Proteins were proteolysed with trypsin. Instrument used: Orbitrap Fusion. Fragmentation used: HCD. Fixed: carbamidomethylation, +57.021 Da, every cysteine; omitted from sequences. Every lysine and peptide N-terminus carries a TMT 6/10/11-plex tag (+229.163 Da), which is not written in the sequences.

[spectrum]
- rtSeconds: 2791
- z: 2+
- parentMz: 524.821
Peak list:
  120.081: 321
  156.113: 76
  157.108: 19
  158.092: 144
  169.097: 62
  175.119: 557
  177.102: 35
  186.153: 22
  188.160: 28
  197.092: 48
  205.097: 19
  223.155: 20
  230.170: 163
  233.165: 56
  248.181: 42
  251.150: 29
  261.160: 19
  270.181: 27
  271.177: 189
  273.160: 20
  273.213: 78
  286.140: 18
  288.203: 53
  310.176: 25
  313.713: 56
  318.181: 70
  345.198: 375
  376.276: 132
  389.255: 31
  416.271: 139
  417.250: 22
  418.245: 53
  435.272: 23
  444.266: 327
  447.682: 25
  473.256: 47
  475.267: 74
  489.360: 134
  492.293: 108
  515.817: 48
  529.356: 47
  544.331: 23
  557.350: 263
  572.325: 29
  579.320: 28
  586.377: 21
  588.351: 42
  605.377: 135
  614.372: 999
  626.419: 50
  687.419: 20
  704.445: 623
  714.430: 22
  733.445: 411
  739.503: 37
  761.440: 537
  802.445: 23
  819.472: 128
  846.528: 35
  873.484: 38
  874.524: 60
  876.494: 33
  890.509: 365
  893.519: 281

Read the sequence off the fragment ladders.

Converting the precursor at m/z 524.821 (2+) to neutral mass gives 1047.627 Da.

In the y series, reading runs from the C-terminus and begins at water plus a proton (19.018):
y1 175.119: +156.101 = R
y2 288.203: +113.084 = L/I
y3 435.272: +147.069 = F
y4 492.293: +57.021 = G
y5 605.377: +113.084 = L/I
y6 704.445: +99.068 = V
Last y ion to MH+: 344.19 = D with the terminal +229.16

Take a proton (1.007) as the start and read the b series from the N-terminus:
b1 345.198: +344.191 = D with the terminal +229.16
b2 444.266: +99.068 = V
b3 557.350: +113.084 = L/I
b4 614.372: +57.022 = G
b5 761.440: +147.068 = F
b6 874.524: +113.084 = L/I
Gap from the last b ion to MH+ - H2O: 156.10 = R

The spectrum matches DVLGFLR, whose calculated mass is 1047.628 Da. Caveat: nothing in these steps tells L from I.

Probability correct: 99%
Ion assignments: 120.081 -> immonium F, 157.108 -> y1-H2O, 158.092 -> y1-NH3, 175.119 -> y1, 177.102 -> internal GF-CO, 205.097 -> internal GF, 230.170 -> whole tag, 233.165 -> internal FL-CO, 261.160 -> internal FL, 270.181 -> internal VLG, 271.177 -> y2-NH3, 288.203 -> y2, 318.181 -> internal LGF, 345.198 -> b1, 416.271 -> a2, 417.250 -> internal VLGF, 418.245 -> y3-NH3, 435.272 -> y3, 444.266 -> b2, 475.267 -> y4-NH3, 492.293 -> y4, 515.817 -> p-H2O++, 529.356 -> a3, 557.350 -> b3, 586.377 -> a4, 588.351 -> y5-NH3, 605.377 -> y5, 614.372 -> b4, 687.419 -> y6-NH3, 704.445 -> y6, 733.445 -> a5, 761.440 -> b5, 846.528 -> a6, 874.524 -> b6